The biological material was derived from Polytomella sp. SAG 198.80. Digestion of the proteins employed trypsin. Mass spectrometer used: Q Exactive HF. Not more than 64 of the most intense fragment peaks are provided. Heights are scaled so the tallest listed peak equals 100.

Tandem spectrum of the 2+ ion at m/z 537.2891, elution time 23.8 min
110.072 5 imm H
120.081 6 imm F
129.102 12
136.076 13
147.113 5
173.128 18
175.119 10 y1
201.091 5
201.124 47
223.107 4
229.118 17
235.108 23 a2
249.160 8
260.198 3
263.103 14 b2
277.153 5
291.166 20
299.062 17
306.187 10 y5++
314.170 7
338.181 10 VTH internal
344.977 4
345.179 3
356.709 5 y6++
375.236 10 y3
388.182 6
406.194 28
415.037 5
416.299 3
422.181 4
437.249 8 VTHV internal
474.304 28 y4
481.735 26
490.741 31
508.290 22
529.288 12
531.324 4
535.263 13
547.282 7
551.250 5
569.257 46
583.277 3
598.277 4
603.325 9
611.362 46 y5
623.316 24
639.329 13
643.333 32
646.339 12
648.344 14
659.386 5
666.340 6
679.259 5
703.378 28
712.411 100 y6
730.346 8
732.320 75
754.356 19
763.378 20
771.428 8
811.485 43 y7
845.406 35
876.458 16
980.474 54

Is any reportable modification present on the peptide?
No, there is none to report.

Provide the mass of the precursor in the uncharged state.
The calculation (m/z − 1.00728) × 2 returns 1072.564 Da.

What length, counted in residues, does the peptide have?
The peptide has 9 residues.

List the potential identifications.
1. DFVTHVLSR 0.99

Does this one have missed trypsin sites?
None.

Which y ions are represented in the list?
y1, y3, y4, y5, y6 and y7.

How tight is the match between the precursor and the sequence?
The calculated m/z is 537.2905, so the error is -2.7 ppm.